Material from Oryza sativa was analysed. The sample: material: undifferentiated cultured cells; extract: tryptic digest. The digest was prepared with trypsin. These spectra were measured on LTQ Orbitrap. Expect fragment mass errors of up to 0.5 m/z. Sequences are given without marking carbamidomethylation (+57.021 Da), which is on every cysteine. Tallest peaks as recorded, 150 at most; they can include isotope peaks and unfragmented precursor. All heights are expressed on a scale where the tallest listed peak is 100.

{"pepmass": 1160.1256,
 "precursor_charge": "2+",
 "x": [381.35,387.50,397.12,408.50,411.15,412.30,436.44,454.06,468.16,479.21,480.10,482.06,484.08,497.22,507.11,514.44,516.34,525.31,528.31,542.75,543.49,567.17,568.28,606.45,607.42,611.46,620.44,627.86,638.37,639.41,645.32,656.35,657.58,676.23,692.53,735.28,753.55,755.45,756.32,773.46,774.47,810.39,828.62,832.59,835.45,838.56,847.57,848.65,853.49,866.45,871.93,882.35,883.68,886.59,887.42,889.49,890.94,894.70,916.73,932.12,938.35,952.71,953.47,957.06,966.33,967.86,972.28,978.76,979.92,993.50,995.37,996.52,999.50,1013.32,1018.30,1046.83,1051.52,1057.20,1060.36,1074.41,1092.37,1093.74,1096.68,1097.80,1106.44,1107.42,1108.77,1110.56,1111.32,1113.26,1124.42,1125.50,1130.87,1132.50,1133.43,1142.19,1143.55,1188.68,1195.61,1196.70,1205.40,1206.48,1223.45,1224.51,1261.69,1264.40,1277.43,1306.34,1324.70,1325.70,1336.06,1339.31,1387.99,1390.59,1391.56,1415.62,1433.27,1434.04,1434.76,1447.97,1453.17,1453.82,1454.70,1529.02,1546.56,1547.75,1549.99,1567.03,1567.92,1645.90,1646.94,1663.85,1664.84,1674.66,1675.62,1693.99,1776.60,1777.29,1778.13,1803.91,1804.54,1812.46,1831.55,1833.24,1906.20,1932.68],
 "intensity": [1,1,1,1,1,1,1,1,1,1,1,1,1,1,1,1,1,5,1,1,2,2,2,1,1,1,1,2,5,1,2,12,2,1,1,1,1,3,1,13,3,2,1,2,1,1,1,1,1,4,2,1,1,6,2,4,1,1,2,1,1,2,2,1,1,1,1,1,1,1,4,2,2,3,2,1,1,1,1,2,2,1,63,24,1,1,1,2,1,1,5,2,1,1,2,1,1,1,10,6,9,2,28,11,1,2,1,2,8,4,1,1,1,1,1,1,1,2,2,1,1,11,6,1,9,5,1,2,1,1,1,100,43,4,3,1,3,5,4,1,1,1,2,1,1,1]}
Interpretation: GDLGAELPIEEVPLLQEEIVR, 99%
Modifications: none; Elemental formula: C103H171N25O35; Precursor mass error: -0.1 ppm; Bond coverage: 9 of 20; Precursor neutral mass: 2318.237 Da; Residues whose order the peaks leave open: G1-D2, L3-L7, P8-I9, P13-L14, E17-R21
Marked peaks: 525.31 = b6-H2O+, 638.37 = b7-H2O+, 639.41 = b7-H2O+ iso1, 656.35 = b7+, 755.45 = y6-H2O+, 756.32 = y6-H2O+ iso1, 773.46 = y6+, 774.47 = y6+ iso1, 832.59 = y14++, 866.45 = b9+, 886.59 = y7+, 887.42 = y7+ iso1, 995.37 = b10+, 996.52 = b10+ iso1, 1074.41 = y19++, 1096.68 = y9+, 1097.80 = y9+ iso1, 1124.42 = b11+, 1125.50 = b11+ iso1, 1195.61 = y10+, 1196.70 = y10+ iso1, 1205.40 = b12-H2O+, 1206.48 = b12-H2O+ iso1, 1223.45 = b12+, 1224.51 = b12+ iso1, 1324.70 = y11+, 1325.70 = y11+ iso1, 1453.82 = y12+, 1454.70 = y12+ iso1, 1546.56 = b15+, 1547.75 = b15+ iso1, 1663.85 = y14+, 1664.84 = y14+ iso1, 1674.66 = b16+, 1675.62 = b16+ iso1